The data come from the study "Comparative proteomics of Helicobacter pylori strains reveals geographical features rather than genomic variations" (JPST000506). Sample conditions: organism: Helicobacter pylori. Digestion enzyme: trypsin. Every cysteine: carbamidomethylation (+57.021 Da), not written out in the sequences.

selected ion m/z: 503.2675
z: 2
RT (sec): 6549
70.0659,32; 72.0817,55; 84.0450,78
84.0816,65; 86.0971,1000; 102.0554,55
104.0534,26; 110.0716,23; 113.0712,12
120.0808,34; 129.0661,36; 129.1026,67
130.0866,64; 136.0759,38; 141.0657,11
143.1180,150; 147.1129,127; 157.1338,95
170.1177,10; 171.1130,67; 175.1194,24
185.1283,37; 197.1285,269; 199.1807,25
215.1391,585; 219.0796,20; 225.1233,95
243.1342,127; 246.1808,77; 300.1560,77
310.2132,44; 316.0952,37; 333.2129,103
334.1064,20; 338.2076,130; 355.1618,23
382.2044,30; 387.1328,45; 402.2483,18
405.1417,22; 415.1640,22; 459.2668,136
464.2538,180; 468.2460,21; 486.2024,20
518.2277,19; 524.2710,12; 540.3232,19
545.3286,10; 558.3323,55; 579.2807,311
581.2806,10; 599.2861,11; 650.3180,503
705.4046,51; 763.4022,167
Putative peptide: ELLADMSVK (prob. 99%)
Mods: none
Calculated monoisotopic mass: 1004.5212 Da
Precursor mass error: -0.8 ppm
Bond coverage: 7 of 8
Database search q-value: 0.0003
Peaks accounted for: 72.0817 -> imm(V), 84.0450 -> imm(E-H2O), 84.0816 -> imm(K-NH3), 86.0971 -> imm(L/I), 102.0554 -> a1, 104.0534 -> imm(M), 129.1026 -> y1-H2O, 130.0866 -> y1-NH3, 147.1129 -> y1, 157.1338 -> int LA-CO, 185.1283 -> int LA, 215.1391 -> a2, 219.0796 -> int MS, 225.1233 -> b2-H2O, 243.1342 -> b2, 246.1808 -> y2, 300.1560 -> int LAD, 316.0952 -> int DMS-H2O, 333.2129 -> y3, 334.1064 -> int DMS, 338.2076 -> b3-H2O, 382.2044 -> y7^2, 405.1417 -> int ADMS, 464.2538 -> y4, 524.2710 -> b5-H2O, 579.2807 -> y5, 650.3180 -> y6, 763.4022 -> y7